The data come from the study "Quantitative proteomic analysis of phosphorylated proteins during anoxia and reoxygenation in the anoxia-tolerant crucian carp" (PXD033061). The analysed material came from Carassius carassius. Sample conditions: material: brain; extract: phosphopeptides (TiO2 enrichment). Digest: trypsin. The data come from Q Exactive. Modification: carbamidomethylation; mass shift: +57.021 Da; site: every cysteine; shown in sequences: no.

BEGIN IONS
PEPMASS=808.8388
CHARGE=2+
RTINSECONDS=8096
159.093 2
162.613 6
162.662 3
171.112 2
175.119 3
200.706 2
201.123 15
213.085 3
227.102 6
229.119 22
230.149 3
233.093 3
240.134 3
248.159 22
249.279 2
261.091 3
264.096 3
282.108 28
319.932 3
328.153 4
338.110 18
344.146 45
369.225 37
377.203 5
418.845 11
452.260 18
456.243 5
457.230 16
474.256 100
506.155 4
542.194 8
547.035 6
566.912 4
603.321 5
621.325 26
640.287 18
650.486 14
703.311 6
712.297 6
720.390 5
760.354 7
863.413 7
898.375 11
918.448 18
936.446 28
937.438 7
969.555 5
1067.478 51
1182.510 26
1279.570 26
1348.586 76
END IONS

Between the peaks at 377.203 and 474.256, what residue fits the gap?
The residue mass of proline (P) is 97.053, which matches the gap of 97.053.

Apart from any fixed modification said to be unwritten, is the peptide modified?
Yes: phosphorylation on S3.

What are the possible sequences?
LGS(+79.97)PDMEWFPETK [99%]

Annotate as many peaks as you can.
474.256 y4 | 1348.586 y11-H3PO4 | 1067.478 y8 | 936.446 y7 | 1279.570 y10 | 1182.510 y9 | 621.325 y5 | 248.159 y2 | 640.287 y10^2+ | 338.110 b3 | 918.448 y7-H2O | 457.230 y4-NH3 | 898.375 b8-H3PO4 | 712.297 b7-H3PO4 | 703.311 y12-H3PO4^2+ | 227.102 int(PE) | 603.321 y5-H2O | 456.243 y4-H2O | 377.203 y3 | 328.153 int(PET) | 230.149 y2-H2O | 213.085 int(PD) | 240.134 b3-H3PO4 | 233.093 int(ME-CO) | 261.091 int(ME) | 171.112 b2 | 159.093 imm W

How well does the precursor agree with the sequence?
The theoretical value, m/z 808.8388, yields a relative error of +0.1 ppm.

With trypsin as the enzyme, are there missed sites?
Missed cleavages: none.

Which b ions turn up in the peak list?
b2 and b3.

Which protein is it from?
Serine/threonine-protein phosphatase 6 regulatory subunit 2-like isoform X1 (LOC113118147, A0A6P6RCA7, Carassius auratus), residues 669 to 681 (shared; other genes: 3).